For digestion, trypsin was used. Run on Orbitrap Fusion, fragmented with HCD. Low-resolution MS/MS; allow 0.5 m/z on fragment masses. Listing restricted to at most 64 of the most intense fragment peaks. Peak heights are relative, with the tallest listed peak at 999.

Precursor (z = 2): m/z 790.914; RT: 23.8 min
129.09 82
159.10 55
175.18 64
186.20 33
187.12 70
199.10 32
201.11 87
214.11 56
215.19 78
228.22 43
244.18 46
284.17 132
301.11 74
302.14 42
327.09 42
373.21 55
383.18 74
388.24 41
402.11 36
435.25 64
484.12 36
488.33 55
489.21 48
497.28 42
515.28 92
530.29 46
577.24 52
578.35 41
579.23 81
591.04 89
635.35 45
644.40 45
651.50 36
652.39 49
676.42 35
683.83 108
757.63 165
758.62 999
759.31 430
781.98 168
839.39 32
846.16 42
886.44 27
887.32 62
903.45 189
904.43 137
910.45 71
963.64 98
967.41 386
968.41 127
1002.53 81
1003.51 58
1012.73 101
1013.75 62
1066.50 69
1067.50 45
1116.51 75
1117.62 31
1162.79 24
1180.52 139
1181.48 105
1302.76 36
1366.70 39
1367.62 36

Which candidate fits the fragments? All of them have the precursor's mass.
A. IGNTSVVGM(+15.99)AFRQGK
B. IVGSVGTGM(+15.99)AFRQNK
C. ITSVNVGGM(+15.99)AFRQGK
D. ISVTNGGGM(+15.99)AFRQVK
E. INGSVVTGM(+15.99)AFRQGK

Option C, ITSVNVGGM(+15.99)AFRQGK. Ion types: b and y; matched: 3 for A, 3 for B, 13 for C, 7 for D and 4 for E.

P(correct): 0.99
Annotated peaks: 967.41 -> y9 | 781.98 -> p-H2O(2+) | 1180.52 -> y11 | 284.17 -> b3-H2O | 968.41 -> y9+i | 683.83 -> y13(2+) | 1181.48 -> y11+i | 515.28 -> b5 | 591.04 -> y11(2+) | 129.09 -> y1-H2O | 215.19 -> b2 | 383.18 -> b4-H2O | 910.45 -> y8 | 1066.50 -> y10 | 373.21 -> a4 | 488.33 -> y4 | 635.35 -> y5 | 1067.50 -> y10+i | 497.28 -> b5-H2O | 1366.70 -> y13 | 1367.62 -> y13+i | 186.20 -> y2-H2O